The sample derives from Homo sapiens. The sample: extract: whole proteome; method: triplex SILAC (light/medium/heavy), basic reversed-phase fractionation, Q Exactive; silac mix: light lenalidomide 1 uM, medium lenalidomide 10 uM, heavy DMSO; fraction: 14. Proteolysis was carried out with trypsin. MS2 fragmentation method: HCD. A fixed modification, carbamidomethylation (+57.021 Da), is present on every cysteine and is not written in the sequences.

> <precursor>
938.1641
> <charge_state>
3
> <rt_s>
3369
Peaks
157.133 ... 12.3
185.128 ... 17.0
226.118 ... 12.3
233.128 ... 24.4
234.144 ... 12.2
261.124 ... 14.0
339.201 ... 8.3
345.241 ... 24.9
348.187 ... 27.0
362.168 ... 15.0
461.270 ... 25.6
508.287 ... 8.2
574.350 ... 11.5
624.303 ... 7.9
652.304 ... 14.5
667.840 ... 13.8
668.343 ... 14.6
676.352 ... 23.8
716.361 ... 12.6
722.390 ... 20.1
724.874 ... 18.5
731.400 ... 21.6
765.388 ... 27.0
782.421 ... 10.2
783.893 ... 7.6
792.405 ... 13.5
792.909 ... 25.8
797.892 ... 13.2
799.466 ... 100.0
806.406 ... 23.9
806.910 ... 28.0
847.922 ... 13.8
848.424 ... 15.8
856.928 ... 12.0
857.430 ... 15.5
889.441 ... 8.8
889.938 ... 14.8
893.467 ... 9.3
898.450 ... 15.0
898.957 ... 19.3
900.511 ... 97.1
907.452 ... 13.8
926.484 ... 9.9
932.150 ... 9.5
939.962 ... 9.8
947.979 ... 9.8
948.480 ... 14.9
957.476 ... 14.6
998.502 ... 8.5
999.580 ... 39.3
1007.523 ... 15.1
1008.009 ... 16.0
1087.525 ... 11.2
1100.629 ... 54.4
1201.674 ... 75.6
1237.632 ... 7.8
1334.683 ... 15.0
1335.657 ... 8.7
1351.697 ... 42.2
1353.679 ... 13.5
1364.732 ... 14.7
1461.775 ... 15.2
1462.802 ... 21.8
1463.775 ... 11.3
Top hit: IAESNHIKLSGSNPYTTVTPQIINSK
ID confidence: 99%
PTMs: none
Chemical formula: C123H202N34O41
Calculated mass: 2811.4767 Da
Error: -2.2 ppm
Matched intensity: 81%
Bond coverage: 15 of 25
From protein: Alpha-actinin-4 (ACTN4, O43707)
Residues: 597-622
Protein's organism: Homo sapiens
Peaks accounted for: 799.47 y7, 900.51 y8, 1201.67 y11, 1100.63 y10, 1351.70 b13, 999.58 y9, 806.91 b15^2+ M+1, 348.19 y3, 765.39 b7, 461.27 y4, 233.13 internal PY-CO, 806.41 b15^2+, 676.35 b13^2+, 731.40 y13^2+, 722.39 y13-H2O^2+, 898.96 b17-H2O^2+ M+1, 724.87 b14^2+, 185.13 b2, 848.42 b16-NH3^2+, 857.43 b16^2+ M+1, 1461.78 y13, 1007.52 b19^2+, 362.17 internal PYT, 898.45 b17-H2O^2+, 1334.68 b13-NH3, 948.48 b18-NH3^2+, 1364.73 y12, 668.34 b13-NH3^2+ M+1, 652.30 b6, 261.12 internal PY, 667.84 b13-NH3^2+, 907.45 b17^2+, 847.92 b16-H2O^2+, 797.89 b15-NH3^2+, 716.36 b14-NH3^2+, 226.12 internal PQ, 157.13 a2, 234.14 y2, 856.93 b16^2+, 574.35 y5, 947.98 b18-H2O^2+, 932.15 precursor-H2O^3+, 998.50 b19-H2O^2+, 339.20 internal PQI, 624.30 a6, 1237.63 b12